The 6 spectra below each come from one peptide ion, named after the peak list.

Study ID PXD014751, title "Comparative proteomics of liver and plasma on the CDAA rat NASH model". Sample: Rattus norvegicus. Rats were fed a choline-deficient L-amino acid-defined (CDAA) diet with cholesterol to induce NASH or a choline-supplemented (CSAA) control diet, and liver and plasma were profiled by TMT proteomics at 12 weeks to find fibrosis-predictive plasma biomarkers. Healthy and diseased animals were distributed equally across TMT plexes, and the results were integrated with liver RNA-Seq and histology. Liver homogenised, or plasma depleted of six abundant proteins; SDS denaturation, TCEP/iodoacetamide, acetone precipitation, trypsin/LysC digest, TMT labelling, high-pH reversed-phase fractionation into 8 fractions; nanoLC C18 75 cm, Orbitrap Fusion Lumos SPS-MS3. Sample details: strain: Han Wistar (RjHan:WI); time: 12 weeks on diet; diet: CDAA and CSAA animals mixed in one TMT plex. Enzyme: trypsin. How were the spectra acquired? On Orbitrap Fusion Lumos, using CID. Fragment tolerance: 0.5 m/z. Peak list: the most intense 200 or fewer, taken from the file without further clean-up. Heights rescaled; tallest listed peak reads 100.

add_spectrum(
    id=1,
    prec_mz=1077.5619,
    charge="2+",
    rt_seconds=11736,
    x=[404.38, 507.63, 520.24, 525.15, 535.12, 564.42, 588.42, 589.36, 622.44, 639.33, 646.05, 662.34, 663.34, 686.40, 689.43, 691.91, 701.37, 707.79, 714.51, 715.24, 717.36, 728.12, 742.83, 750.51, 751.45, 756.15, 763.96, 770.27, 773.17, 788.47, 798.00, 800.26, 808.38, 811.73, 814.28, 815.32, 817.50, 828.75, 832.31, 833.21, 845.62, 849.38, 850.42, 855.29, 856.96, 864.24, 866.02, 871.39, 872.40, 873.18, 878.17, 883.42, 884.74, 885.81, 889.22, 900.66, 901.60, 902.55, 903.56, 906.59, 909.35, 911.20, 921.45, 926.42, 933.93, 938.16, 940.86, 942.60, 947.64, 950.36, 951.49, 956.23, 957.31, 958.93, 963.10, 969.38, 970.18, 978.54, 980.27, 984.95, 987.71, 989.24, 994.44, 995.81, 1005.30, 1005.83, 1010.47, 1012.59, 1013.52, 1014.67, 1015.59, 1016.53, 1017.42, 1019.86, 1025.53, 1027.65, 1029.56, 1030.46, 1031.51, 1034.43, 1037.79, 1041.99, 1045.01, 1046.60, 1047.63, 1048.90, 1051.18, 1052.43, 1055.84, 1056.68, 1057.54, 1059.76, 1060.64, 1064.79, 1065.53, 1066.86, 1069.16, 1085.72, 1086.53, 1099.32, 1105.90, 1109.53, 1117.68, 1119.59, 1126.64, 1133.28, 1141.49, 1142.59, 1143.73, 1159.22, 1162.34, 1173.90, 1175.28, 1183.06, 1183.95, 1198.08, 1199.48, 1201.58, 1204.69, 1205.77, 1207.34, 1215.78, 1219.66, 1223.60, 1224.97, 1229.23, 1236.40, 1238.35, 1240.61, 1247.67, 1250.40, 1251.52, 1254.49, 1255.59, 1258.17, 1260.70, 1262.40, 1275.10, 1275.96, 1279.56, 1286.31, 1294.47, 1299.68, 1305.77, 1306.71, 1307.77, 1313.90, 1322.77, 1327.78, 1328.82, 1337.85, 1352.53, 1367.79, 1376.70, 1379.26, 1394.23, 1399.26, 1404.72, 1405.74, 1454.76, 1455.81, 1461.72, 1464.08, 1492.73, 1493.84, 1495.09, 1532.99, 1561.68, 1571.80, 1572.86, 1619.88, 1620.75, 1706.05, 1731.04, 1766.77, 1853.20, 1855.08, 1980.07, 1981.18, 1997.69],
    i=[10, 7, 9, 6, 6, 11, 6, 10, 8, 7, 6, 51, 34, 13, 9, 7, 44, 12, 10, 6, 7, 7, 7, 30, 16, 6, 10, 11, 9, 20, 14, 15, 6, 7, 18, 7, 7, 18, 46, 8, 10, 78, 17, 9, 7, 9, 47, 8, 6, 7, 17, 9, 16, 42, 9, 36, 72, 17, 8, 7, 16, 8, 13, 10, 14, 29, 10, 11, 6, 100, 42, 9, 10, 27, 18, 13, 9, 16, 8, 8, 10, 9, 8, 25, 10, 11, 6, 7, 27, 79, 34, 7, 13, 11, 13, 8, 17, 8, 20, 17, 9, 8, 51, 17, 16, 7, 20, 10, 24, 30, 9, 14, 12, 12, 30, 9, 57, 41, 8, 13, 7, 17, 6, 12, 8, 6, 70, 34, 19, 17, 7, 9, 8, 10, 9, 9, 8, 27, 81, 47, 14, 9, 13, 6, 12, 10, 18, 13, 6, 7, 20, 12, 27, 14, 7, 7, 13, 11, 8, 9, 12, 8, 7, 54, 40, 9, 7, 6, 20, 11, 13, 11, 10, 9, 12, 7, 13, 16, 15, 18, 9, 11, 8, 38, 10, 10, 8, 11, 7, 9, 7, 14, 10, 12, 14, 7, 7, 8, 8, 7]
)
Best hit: [+229.1629]-ASFSQVTPAQMDLVFQR (fairly high)
Precursor neutral mass: 2153.109 Da; Order taken from the database: A1-S2, P8-D12, L13-Q16
Peak annotations: 662.34 y5, 1204.69 y10, 1305.77 y11, 1404.72 y12, 1532.99 y13, 1619.88 y14, 1766.77 y15, 535.12 b3, 622.44 b4, 750.51 b5, 849.38 b6, 950.36 b7, 1492.73 b12, 1980.07 b16, 832.31 b6-NH3, 1029.56 b8-H2O, 751.45 b5+i, 833.21 b6-NH3+i, 850.42 b6+i, 951.49 b7+i, 1205.77 y10+i, 1306.71 y11+i, 1405.74 y12+i, 1493.84 b12+i, 1981.18 b16+i

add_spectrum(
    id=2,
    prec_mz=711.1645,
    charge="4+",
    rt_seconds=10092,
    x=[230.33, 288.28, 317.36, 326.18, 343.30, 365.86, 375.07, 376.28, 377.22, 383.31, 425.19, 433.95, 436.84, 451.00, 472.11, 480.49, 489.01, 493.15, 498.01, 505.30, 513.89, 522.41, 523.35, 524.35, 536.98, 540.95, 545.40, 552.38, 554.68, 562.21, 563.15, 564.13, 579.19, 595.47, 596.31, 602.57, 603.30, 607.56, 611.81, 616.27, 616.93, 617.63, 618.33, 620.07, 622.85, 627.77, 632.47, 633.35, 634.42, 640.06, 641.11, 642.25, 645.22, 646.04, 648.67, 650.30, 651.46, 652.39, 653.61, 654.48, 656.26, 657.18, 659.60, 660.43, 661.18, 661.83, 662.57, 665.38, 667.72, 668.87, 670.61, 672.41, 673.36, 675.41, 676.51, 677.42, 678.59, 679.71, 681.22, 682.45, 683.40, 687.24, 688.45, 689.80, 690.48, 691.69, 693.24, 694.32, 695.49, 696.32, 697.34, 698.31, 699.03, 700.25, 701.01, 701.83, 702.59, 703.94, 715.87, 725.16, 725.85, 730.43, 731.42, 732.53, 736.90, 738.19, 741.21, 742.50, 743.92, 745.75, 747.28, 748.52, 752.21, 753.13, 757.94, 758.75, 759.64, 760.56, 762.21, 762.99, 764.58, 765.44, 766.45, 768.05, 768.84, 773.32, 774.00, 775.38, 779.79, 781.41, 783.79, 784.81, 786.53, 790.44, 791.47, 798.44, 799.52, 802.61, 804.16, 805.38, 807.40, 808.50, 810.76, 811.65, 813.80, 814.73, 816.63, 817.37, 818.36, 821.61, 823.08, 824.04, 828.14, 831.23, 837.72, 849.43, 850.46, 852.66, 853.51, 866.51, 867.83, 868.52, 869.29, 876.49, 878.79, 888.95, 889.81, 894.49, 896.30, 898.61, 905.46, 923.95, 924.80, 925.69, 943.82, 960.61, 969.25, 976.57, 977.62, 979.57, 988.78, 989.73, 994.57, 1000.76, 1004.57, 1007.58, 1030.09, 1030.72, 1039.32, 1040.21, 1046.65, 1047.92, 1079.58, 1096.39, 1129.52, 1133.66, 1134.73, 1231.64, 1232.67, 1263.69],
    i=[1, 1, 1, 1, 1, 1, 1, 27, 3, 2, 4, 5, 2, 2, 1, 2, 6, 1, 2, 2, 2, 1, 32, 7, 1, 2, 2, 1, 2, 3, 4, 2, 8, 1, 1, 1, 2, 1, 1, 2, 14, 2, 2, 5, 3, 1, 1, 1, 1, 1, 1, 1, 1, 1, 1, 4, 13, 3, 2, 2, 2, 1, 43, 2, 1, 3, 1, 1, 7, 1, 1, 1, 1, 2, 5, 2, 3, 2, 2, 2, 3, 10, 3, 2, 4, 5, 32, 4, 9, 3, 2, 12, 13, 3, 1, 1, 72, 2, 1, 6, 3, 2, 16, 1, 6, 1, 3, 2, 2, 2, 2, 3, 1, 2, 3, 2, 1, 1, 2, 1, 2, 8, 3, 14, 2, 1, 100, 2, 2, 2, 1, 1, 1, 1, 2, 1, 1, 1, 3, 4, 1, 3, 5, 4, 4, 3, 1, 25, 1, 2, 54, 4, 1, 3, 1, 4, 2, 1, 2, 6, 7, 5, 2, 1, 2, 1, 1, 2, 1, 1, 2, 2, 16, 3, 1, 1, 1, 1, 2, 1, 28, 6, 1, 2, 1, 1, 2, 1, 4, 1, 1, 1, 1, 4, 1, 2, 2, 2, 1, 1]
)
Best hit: [+229.1629]-LHDK[+229.1629]GVLLGIDDLQTNQFK[+229.1629] (high)
Precursor neutral mass: 2840.629 Da; Order taken from the database: L1-L13
Peak annotations: 376.28 y1, 523.35 y2, 651.46 y3, 765.44 y4, 866.51 y5, 924.80 b13²⁺, 616.93 b13³⁺, 988.78 b14²⁺, 659.60 b14³⁺, 693.24 b15³⁺, 731.42 b16³⁺, 774.00 b17³⁺, 823.08 b18³⁺, 768.05 b17-H2O³⁺, 687.24 b15-H2O³⁺ or b9-H2O²⁺, 377.22 y1+i, 524.35 y2+i, 652.39 y3+i, 766.45 y4+i

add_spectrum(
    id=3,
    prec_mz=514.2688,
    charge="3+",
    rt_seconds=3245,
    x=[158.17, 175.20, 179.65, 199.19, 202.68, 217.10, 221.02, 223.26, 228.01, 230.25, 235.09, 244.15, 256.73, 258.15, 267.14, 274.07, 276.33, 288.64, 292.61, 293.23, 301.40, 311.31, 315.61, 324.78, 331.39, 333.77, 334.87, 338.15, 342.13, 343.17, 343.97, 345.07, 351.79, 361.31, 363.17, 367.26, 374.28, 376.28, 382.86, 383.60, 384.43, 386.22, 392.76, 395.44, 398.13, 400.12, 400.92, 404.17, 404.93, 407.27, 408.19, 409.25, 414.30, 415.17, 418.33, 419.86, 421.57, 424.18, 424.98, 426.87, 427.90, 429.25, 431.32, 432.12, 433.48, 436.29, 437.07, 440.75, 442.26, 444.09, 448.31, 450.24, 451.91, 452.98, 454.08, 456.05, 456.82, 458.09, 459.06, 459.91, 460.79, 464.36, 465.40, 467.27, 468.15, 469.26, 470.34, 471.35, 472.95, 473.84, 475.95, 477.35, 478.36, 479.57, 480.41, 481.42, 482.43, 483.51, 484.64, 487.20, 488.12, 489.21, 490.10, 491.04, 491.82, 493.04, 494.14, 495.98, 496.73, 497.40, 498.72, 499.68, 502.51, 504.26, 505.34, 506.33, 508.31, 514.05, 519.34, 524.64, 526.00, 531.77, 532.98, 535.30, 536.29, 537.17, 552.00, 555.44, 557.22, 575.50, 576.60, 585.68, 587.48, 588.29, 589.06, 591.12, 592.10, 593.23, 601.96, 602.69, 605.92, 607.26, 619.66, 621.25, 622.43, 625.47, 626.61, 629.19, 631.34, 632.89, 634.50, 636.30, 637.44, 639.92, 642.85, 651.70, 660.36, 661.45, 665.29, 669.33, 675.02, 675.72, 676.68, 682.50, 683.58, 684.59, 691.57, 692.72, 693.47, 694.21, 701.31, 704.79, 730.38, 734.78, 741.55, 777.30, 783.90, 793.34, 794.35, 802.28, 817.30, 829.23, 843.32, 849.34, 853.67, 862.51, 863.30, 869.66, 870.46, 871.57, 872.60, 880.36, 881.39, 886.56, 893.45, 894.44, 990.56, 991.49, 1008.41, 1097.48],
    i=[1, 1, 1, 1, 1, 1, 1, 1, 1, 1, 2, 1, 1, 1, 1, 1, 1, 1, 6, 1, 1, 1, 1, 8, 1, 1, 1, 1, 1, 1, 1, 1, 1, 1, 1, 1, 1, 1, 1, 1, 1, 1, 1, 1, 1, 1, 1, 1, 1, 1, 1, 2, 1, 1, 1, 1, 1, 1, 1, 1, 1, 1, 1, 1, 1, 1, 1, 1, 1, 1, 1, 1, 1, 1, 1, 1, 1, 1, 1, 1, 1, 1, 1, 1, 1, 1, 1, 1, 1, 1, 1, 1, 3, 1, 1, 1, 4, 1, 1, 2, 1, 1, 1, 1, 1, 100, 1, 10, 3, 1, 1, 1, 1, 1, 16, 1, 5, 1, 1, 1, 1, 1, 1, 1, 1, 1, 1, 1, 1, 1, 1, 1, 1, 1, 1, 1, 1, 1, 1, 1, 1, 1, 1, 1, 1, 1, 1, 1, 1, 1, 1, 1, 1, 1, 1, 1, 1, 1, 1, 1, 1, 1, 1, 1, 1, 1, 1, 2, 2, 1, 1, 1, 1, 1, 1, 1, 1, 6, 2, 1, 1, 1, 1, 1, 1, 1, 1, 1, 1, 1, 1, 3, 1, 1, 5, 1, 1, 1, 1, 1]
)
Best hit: [+229.1629]-RM[+15.9949]DVTSSSASVR (fairly high)
Precursor neutral mass: 1539.785 Da; Order taken from the database: R1-D3, V4-R12
Peak annotations: 893.45 y9, 324.78 b3²⁺, 495.98 y10-H2O²⁺, 508.31 parent-H2O³⁺, 894.44 y9+i

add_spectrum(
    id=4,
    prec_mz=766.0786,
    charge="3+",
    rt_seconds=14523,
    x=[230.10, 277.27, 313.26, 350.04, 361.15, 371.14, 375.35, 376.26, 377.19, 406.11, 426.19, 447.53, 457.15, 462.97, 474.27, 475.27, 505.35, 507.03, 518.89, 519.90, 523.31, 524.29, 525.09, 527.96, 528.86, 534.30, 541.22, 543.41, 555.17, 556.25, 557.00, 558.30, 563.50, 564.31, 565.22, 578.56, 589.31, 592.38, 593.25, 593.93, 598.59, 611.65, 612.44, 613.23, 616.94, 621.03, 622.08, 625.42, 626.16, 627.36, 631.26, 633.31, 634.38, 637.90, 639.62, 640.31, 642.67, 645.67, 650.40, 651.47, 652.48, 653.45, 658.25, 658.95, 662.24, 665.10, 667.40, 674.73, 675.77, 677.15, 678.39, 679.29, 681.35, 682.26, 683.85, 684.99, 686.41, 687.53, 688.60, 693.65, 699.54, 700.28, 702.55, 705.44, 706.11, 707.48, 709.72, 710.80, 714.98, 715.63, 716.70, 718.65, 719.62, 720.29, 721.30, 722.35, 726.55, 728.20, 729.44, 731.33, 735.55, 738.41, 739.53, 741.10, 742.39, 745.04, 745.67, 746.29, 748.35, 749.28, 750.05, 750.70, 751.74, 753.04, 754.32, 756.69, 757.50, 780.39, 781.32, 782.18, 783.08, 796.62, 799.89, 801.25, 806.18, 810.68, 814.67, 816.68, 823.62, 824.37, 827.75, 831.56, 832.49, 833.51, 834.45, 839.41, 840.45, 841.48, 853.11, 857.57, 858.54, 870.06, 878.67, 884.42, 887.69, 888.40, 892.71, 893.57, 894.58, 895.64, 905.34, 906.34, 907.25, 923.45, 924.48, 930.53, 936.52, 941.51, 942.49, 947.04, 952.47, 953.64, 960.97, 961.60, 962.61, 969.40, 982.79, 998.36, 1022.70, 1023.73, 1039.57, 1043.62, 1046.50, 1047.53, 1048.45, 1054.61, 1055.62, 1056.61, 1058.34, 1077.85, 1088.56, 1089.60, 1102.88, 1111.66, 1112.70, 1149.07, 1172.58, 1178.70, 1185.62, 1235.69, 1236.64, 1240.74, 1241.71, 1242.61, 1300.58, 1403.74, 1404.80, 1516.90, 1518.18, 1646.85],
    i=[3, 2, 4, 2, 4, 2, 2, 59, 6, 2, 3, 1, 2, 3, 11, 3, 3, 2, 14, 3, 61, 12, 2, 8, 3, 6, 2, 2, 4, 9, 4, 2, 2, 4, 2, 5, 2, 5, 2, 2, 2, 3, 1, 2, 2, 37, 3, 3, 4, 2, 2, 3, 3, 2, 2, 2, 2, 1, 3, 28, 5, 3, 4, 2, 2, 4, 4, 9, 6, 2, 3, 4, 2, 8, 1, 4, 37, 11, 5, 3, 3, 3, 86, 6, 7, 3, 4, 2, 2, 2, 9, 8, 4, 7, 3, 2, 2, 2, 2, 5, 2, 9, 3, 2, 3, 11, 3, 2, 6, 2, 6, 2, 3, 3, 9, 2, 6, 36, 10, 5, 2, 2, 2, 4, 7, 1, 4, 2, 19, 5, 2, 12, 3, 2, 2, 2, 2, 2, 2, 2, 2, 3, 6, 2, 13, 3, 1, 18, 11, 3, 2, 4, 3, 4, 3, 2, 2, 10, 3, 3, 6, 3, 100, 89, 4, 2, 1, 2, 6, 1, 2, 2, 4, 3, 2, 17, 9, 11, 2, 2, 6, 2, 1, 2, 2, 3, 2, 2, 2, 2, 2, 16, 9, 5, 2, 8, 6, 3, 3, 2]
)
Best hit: [+229.1629]-MLPDPGTLGEYIEQFK[+229.1629] (high)
Precursor neutral mass: 2295.214 Da; Order taken from the database: P3-D4
Peak annotations: 376.26 y1, 523.31 y2, 651.47 y3, 780.39 y4, 893.57 y5, 1056.61 y6, 1185.62 y7, 678.39 y9²⁺, 757.50 y11²⁺, 361.15 b1, 474.27 b2, 686.41 b4, 840.45 b6, 941.51 b7, 1054.61 b8, 556.25 b9²⁺, 1240.74 b10, 621.03 b10²⁺, 1403.74 b11, 702.55 b11²⁺, 1516.90 b12, 823.62 b13²⁺, 887.69 b14²⁺, 960.97 b15²⁺, 505.35 y2-H2O, 634.38 y3-NH3, 518.89 b8-H2O²⁺, 377.19 y1+i, 475.27 b2+i, 524.29 y2+i, 652.48 y3+i, 687.53 b4+i, 781.32 y4+i, 894.58 y5+i, 942.49 b7+i, 1055.62 b8+i, 1241.71 b10+i, 1404.80 b11+i

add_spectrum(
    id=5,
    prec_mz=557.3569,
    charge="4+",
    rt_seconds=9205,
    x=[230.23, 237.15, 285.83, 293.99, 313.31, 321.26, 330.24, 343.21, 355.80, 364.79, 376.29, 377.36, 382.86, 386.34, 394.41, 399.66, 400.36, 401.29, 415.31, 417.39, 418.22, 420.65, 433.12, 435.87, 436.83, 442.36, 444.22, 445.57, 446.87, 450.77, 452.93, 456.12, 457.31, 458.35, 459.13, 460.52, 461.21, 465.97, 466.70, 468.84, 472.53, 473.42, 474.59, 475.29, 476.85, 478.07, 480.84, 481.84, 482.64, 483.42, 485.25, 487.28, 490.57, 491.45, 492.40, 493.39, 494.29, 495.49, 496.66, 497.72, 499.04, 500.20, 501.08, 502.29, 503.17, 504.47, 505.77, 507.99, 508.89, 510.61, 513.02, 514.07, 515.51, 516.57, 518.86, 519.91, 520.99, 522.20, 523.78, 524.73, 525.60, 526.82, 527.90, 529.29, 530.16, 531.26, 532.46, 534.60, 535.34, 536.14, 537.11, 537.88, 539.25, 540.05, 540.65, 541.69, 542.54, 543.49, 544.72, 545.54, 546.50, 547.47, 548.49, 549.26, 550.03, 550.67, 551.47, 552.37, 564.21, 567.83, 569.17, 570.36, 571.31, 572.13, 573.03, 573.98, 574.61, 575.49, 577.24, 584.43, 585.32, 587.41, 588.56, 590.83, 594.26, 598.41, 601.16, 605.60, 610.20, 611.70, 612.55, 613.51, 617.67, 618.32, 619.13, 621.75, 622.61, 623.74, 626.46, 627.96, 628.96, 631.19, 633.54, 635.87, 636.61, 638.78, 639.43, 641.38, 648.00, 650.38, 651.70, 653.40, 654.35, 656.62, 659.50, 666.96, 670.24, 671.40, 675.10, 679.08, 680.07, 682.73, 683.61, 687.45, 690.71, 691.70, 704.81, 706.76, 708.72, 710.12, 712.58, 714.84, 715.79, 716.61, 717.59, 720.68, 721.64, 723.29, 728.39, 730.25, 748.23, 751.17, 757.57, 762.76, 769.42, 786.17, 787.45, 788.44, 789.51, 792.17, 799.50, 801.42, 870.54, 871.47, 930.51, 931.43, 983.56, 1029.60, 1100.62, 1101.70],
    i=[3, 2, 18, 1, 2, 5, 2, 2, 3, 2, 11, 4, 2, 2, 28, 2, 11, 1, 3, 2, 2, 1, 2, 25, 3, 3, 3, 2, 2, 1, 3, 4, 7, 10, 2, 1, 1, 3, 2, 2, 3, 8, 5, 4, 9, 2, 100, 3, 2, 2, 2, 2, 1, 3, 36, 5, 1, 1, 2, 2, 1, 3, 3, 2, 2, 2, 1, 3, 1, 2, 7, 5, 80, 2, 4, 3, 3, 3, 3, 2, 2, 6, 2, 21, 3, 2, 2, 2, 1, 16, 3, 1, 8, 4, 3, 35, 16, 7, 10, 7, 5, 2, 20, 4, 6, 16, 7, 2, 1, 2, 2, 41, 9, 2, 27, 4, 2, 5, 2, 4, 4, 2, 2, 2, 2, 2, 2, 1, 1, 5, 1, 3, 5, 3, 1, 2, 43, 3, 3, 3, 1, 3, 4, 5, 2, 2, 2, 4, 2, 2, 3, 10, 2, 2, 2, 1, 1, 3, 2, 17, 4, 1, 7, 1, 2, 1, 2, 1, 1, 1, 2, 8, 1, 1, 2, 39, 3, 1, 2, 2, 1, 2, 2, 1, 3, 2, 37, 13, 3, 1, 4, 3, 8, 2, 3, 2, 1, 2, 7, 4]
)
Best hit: [+229.1629]-LLQSGAALVK[+229.1629]PGASVK[+229.1629] (high)
Precursor neutral mass: 2225.398 Da; Order taken from the database: L2-Q3, P11-S14
Peak annotations: 376.29 y1, 475.29 y2, 787.45 y6, 394.41 y6²⁺, 573.03 y7²⁺, 622.61 y8²⁺, 679.08 y9²⁺, 714.84 y10²⁺, 476.85 y10³⁺, 548.49 y13³⁺, 343.21 b1, 584.43 b3, 671.40 b4, 728.39 b5, 799.50 b6, 400.36 b6²⁺, 870.54 b7, 435.87 b7²⁺, 492.40 b8²⁺, 541.69 b9²⁺, 720.68 b10²⁺, 458.35 y2-NH3, 653.40 b4-H2O, 377.36 y1+i, 654.35 b4-H2O+i, 788.44 y6+i, 871.47 b7+i

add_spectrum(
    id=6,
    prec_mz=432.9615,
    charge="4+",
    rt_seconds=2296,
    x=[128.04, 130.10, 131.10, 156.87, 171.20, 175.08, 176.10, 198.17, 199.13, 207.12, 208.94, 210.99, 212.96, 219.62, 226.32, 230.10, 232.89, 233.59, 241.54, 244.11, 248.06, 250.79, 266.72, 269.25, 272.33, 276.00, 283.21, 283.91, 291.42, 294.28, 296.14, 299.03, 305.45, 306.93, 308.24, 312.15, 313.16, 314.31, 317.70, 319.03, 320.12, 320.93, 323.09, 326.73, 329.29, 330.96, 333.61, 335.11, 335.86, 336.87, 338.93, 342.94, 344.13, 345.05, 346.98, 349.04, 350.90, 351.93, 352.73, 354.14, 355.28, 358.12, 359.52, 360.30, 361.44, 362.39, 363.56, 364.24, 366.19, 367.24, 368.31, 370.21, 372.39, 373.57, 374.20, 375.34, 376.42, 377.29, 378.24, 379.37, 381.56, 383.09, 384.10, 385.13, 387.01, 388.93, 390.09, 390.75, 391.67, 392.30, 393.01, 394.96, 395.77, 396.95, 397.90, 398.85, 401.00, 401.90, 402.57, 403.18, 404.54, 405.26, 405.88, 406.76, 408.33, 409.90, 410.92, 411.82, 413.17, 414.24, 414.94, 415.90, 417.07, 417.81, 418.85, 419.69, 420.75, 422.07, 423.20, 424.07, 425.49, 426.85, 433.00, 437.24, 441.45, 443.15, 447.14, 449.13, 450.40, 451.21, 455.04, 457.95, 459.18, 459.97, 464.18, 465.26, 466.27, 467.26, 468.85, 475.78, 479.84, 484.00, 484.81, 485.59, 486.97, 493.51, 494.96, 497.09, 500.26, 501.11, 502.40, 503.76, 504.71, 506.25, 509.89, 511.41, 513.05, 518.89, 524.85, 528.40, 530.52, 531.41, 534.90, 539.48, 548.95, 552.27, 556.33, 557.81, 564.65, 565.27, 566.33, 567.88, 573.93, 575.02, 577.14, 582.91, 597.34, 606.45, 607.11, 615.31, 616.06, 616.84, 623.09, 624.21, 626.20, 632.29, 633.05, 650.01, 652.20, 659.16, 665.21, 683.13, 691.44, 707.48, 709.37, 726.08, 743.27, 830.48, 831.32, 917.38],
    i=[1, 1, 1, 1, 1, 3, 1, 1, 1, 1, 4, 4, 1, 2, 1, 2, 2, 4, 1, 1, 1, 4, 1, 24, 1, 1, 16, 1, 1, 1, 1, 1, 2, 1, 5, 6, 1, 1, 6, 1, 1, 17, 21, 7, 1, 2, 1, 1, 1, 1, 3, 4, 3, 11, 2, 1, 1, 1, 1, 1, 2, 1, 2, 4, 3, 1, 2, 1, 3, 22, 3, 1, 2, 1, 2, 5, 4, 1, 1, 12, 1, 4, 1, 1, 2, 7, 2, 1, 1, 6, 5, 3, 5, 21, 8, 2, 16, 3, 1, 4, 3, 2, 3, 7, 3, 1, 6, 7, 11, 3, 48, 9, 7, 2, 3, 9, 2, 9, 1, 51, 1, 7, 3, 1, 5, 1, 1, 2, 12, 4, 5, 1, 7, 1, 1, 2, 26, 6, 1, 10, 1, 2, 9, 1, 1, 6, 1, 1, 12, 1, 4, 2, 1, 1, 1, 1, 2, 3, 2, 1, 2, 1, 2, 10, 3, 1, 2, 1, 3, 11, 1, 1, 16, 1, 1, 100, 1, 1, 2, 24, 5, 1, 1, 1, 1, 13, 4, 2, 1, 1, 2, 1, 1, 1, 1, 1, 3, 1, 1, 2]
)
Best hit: [+229.1629]-HVVSC[+57.0215]SSQDSTHR (high)
Precursor neutral mass: 1727.817 Da; Order taken from the database: none
Peak annotations: 175.08 y1, 312.15 y2, 413.17 y3, 500.26 y4, 615.31 y5, 743.27 y6, 917.38 y8, 459.18 y8²⁺, 539.48 y9²⁺, 582.91 y10²⁺, 632.29 y11²⁺, 422.07 y11³⁺, 367.24 b1, 466.27 b2, 565.27 b3, 283.21 b3²⁺, 573.93 y10-H2O²⁺, 484.81 b7-H2O²⁺, 450.40 b6²⁺ or y8-H2O²⁺, 368.31 b1+i, 414.24 y3+i, 467.26 b2+i, 501.11 y4+i, 566.33 b3+i